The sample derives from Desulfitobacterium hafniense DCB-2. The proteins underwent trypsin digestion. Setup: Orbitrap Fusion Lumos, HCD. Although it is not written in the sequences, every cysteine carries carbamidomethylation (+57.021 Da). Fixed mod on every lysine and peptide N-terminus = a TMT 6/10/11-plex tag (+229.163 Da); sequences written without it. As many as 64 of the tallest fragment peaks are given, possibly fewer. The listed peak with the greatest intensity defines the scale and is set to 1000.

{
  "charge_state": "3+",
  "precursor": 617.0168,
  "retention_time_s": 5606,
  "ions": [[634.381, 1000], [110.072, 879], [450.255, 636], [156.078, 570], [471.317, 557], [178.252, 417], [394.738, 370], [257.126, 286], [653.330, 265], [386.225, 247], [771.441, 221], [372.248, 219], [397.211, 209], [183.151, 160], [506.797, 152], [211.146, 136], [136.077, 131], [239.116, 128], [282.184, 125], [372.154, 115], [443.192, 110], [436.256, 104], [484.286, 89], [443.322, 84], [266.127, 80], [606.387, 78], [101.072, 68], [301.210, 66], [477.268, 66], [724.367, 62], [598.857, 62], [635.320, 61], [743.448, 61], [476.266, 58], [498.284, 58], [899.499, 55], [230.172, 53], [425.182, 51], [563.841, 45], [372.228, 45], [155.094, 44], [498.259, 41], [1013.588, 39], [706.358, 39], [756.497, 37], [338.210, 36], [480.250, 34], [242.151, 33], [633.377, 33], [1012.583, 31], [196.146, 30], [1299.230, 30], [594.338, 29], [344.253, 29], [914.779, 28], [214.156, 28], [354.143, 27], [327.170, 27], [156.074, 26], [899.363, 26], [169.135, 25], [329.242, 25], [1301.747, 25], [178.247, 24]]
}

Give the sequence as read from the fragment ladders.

In neutral form, the 3+ precursor at m/z 617.0168 has a mass of 1848.029 Da.

The y ladder begins at 19.018 (water plus a proton) and is read from the C-terminus:
y1 156.078: +137.060 = H
y2 257.126: +101.048 = T
y3 372.154: +115.028 = D
y4 443.192: +71.038 = A
y6 653.330: +210.138 = tentatively L/I + P, order unknown
y7 724.367: +71.037 = A
Last y -> MH+ (whole peptide): 1124.67 = a gap, left open

b series, reading in from the N-terminus, initial value a proton (1.007):
b1 301.210: +300.203 = A with the terminal +229.16
b2 372.248: +71.038 = A
b3 471.317: +99.069 = V
b4 634.381: +163.064 = Y
b5 771.441: +137.060 = H
b6 899.499: +128.058 = Q
b7 1012.583: +113.084 = L/I

The complement of y 724.367 lies 113.09 from b 1012.583: L/I

Partial sequence: AAVYHQLLA<210.138>ADTH. Each L may be isoleucine.

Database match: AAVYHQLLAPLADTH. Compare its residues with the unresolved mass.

Gap 210.138 -> PL (210.137)
Total: 1848.010 Da calculated, 1848.029 Da from the precursor.

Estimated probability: 0.99
Peak labels: 101.07: imm Q; 110.07: imm H; 136.08: imm Y; 156.08: y_1; 183.15: internal PL-28; 211.15: internal PL; 214.16: internal QL-28; 230.17: intact tag; 239.12: y_2-18; 242.15: internal QL; 257.13: y_2; 266.13: internal HQ; 282.18: internal LAP; 301.21: b_1; 327.17: y_6^2; 344.25: a_2; 354.14: y_3-18; 372.15: y_3; 372.25: b_2; 386.23: b_5^2; 397.21: internal PLAD; 425.18: y_4-18; 443.19: y_4; 443.32: a_3; 450.26: b_6^2; 471.32: b_3; 498.26: internal PLADT; 498.28: b_7-17^2; 506.80: b_7^2; 598.86: b_9^2; 606.39: a_4; 634.38: b_4; 635.32: y_6-18; 653.33: y_6; 706.36: y_7-18; 724.37: y_7; 743.45: a_5; 771.44: b_5; 899.50: b_6; 1012.58: b_7